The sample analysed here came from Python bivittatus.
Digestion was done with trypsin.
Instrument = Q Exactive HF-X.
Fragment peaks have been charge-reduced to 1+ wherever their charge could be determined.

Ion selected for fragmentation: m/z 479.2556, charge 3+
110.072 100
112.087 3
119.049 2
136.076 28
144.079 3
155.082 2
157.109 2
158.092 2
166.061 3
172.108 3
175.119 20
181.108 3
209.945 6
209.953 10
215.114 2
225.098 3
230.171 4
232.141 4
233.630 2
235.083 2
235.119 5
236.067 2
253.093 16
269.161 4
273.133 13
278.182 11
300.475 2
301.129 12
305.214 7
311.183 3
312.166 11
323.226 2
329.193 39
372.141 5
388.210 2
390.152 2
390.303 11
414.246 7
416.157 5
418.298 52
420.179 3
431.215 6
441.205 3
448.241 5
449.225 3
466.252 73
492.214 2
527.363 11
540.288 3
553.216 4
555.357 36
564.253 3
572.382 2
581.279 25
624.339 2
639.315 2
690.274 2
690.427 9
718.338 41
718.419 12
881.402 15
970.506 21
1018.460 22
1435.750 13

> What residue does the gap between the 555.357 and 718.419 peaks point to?
Peak-to-peak difference 163.062; matches tyrosine (Y), residue mass 163.063.

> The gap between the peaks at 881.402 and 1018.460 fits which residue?
The distance between the peaks is 137.058, which fits the residue mass of histidine (H), 137.059.

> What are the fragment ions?
  110.072 imm. H
  112.087 imm. R-17
  136.076 imm. Y
  155.082 int PG
  157.109 y1-18
  158.092 y1-17
  175.119 y1
  215.114 y2-17
  225.098 int HD-28
  232.141 y2
  233.630 y4^2+
  235.119 int HP
  253.093 int HD
  273.133 int HY-28
  278.182 b2^2+
  301.129 int HY
  305.214 cleaved tag
  311.183 y3-18
  312.166 y3-17
  329.193 y3
  390.152 int HDH
  390.303 a1
  416.157 int YHD
  418.298 b1
  441.205 y7^2+
  448.241 y4-18
  449.225 y4-17
  466.252 y4
  527.363 a2
  553.216 int HYHD
  555.357 b2
  564.253 y5-17
  581.279 y5
  690.427 a3
  718.338 y6
  718.419 b3
  881.402 y7
  970.506 b5
  1018.460 y8
  1435.750 p

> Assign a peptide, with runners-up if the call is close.
- [TMTpro]-IHYHDHPGR, 0.99

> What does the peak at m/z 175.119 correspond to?
The peak at m/z 175.119 belongs to y1, i.e. the last residue (R), charge 1+.